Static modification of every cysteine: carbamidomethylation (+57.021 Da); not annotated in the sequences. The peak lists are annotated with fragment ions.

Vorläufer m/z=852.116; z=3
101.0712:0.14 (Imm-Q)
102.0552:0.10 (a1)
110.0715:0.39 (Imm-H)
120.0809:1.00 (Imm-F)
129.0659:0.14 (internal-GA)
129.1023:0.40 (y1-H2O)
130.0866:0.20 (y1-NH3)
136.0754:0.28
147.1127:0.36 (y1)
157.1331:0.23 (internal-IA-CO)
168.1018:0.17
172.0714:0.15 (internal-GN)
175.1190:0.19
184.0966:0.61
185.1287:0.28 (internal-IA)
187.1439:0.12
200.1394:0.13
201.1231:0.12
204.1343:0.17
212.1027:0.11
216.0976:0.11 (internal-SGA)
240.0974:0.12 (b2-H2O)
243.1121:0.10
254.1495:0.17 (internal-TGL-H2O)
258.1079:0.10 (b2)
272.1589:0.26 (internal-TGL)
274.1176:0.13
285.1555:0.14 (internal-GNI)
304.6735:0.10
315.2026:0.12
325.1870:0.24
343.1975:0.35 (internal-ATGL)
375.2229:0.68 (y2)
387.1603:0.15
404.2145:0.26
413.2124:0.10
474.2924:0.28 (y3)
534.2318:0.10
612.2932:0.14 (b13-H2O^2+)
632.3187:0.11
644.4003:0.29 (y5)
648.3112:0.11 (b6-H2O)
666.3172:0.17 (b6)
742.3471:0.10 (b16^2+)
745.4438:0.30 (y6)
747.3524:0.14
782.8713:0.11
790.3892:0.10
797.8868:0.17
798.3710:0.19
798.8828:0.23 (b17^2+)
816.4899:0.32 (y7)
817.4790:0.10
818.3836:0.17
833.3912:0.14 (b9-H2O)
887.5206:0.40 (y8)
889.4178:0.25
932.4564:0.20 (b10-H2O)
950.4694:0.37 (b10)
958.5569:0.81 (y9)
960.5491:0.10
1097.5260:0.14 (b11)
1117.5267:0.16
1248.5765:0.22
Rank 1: EQASHLGGAVFSGAGNIAAATGLVK(+100.02)K
Probability correct: 99%
Bond coverage: 13 of 25
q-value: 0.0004
Observed mass: 2553.326 Da

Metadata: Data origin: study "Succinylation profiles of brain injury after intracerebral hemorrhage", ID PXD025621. Organism of origin: Mus musculus. Brain tissue lysed in urea buffer with nicotinamide and trichostatin A, trypsin-digested, succinyllysine peptides enriched with antibody beads, C18 ZipTip desalting; EASY-nLC 1200 reverse-phase gradient, Q Exactive HF(-X) data-dependent HCD, label-free quantification. Recorded for this sample: strain: C57BL/6; material: brain tissue; treatment: sham (saline injection); time: 3 days after surgery; extract: succinyllysine-enriched peptides. Enzyme used for proteolysis: trypsin. Data were collected with HCD fragmentation on Q Exactive HF.